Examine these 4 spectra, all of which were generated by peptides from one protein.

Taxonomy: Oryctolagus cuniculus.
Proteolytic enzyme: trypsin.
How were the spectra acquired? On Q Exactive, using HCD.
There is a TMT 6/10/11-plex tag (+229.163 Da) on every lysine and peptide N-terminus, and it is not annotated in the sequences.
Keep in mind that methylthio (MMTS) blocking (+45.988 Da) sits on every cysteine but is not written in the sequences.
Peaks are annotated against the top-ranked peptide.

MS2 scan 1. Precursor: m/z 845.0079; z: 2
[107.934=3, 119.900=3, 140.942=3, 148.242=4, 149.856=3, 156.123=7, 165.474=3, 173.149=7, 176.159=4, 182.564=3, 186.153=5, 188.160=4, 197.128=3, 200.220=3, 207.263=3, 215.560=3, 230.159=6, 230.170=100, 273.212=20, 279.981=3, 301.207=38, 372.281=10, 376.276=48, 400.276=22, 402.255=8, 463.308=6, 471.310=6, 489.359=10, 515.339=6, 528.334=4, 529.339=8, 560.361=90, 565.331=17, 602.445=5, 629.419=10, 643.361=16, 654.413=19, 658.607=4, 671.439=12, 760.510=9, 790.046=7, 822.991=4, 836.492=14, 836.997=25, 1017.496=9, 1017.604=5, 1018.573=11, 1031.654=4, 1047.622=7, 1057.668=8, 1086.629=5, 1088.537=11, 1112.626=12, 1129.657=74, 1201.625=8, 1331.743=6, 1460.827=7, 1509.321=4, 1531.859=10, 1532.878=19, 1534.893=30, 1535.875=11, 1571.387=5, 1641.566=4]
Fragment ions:
- 376.276: y1
- 463.308: y2
- 560.361: y3
- 1018.573: y7
- 301.207: b1
- 402.255: b2
- 515.339: b3
- 671.439: b4
- 1129.657: b8
- 565.331: b8^2+
- 654.413: b4-NH3
- 1112.626: b8-NH3
- 273.212: a1
- 836.492: precursor-NH3^2+
- 197.128: int(PV)
- 230.170: intact tag
- 836.997: precursor-NH3^2+ M+1
Top candidate: ATIRPVFDPSK, confident
Probably co-isolated: AVAGDASESALLK, 2+, precursor 845.49. Ions: b2 400.276, b3 471.310, y2 489.359, b4 528.334, y3 602.445, b5 643.361, y5 760.510, y8 1047.622, b10 1088.537, b11 1201.625

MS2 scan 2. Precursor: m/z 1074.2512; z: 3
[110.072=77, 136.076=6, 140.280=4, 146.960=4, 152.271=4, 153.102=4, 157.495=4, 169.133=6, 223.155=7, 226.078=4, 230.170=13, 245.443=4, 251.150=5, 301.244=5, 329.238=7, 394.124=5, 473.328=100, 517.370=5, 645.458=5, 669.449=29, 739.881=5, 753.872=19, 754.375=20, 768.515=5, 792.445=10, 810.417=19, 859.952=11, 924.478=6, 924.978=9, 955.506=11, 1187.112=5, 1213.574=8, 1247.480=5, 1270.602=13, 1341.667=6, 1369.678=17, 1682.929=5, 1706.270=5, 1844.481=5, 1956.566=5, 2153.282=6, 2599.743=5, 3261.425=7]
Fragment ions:
- 473.328: y2
- 669.449: y4
- 768.515: y5
- 329.238: b1
- 792.445: b5
- 955.506: b6
- 1270.602: b9
- 1369.678: b10
- 753.872: b11^2+
- 810.417: b12^2+
- 859.952: b13^2+
- 924.478: b14^2+
- 301.244: a1
- 223.155: int(HL-CO)
- 251.150: int(HL)
- 394.124: int(YDD)
- 110.072: imm. H
- 136.076: imm. Y
- 230.170: intact tag
- 754.375: b11^2+ M+1
- 924.978: b14^2+ M+1
Top candidate: VQYTAYEEGVHLVEVLYDDVPVPK, confident

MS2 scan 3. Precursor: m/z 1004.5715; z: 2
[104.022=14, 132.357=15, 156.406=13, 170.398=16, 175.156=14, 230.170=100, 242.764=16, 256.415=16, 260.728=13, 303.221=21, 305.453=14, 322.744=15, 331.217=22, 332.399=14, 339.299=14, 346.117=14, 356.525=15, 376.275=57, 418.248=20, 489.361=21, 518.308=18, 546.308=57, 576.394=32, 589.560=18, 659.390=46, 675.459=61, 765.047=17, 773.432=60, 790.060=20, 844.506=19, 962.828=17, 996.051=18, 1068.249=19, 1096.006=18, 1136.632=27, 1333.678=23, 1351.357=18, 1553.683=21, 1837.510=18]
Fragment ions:
- 376.275: y1
- 489.361: y2
- 576.394: y3
- 675.459: y4
- 1136.632: y9
- 331.217: b1
- 418.248: b2
- 546.308: b3
- 659.390: b4
- 773.432: b5
- 1333.678: b11
- 303.221: a1
- 518.308: a3
- 996.051: precursor-NH3^2+
- 230.170: intact tag
Top candidate: TSQLNVGTSTDVSLK, confident

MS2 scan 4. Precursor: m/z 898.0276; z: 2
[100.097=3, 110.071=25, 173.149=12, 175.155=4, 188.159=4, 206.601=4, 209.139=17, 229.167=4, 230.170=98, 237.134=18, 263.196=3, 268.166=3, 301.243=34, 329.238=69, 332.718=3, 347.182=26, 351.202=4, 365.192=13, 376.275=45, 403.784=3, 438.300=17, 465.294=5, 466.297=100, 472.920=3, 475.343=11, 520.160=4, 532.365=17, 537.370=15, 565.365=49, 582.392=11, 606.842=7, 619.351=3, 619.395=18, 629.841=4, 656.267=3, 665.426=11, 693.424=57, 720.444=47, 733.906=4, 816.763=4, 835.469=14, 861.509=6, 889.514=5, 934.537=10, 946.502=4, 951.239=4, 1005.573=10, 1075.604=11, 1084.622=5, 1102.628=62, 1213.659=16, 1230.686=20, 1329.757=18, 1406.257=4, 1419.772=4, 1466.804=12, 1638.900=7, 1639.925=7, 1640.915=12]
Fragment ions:
- 376.275: y1
- 475.343: y2
- 532.365: y3
- 619.395: y4
- 720.444: y5
- 835.469: y6
- 934.537: y7
- 1005.573: y8
- 1102.628: y9
- 1230.686: y10
- 1329.757: y11
- 1466.804: y12
- 733.906: y12^2+
- 329.238: b1
- 466.297: b2
- 565.365: b3
- 693.424: b4
- 861.509: b6
- 1075.604: b8
- 1419.772: b12
- 1084.622: y9-H2O
- 1213.659: y10-NH3
- 606.842: y10-H2O^2+
- 301.243: a1
- 438.300: a2
- 537.370: a3
- 665.426: a4
- 889.514: precursor-NH3^2+
- 209.139: int(HV-CO)
- 237.134: int(HV)
- 268.166: int(PAV)
- 365.192: int(HVQ)
- 110.071: imm. H
- 230.170: intact tag
Top candidate: VHVQPAVDTSGVK, confident

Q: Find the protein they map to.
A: Filamin C (FLNC, A0A5F9DNN5).